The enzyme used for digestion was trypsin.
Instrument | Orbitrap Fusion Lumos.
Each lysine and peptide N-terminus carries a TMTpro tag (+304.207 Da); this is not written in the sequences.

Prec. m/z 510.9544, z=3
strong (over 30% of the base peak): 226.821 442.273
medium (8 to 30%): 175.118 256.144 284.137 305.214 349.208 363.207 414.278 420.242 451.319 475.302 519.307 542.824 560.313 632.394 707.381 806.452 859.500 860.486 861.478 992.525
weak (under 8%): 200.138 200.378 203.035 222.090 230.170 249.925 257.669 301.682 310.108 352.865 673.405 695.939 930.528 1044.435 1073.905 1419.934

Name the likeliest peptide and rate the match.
{"HPWVFSGAVAR": "high, 99%"}

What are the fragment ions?
175.118 = y1, 305.214 = cleaved tag, 363.207 = b3++, 414.278 = a1, 442.273 = b1, 560.313 = y6, 707.381 = y7, 806.452 = y8, 992.525 = y9

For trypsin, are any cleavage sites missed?
None were missed.

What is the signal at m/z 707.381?
The peak at m/z 707.381 is y7: the last 7 residues (FSGAVAR), charge 1+.